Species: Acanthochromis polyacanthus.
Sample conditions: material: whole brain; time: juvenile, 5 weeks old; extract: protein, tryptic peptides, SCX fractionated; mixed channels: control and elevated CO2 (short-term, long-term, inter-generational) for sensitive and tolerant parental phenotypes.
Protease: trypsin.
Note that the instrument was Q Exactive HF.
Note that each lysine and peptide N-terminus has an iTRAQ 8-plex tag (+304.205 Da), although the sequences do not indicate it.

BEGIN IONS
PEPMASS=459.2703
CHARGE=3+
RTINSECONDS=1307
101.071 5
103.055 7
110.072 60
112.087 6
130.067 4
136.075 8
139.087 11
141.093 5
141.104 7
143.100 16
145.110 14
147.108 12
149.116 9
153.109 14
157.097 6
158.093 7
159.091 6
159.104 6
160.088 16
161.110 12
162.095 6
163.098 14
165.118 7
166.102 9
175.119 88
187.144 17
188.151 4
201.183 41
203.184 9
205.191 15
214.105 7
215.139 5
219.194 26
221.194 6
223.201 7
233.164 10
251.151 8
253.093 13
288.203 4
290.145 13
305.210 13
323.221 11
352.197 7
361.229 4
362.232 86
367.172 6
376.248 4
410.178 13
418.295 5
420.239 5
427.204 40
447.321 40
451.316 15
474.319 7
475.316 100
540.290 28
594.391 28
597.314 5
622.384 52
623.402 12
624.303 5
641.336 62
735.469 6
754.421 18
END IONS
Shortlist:
1) GLFITIHDR - 99%
Molecular formula: C56[13C]7H102N17[15N]O16 | Theoretical neutral mass: 1374.7926 Da | Bond coverage: 8 of 8 | Measured neutral mass: 1374.789 Da
Interpreted peaks: 110.072 -> immonium H, 112.087 -> immonium R-NH3, 158.093 -> y1-NH3, 175.119 -> y1, 187.144 -> int. IT-CO, 214.105 -> y3++, 215.139 -> int. IT, 251.151 -> int. IH, 253.093 -> int. HD, 290.145 -> y2, 305.210 -> whole tag, 352.197 -> int. TIH, 362.232 -> b1, 410.178 -> y3-NH3, 427.204 -> y3, 447.321 -> a2, 475.316 -> b2, 540.290 -> y4, 594.391 -> a3, 622.384 -> b3, 624.303 -> y5-NH3, 641.336 -> y5, 735.469 -> b4, 754.421 -> y6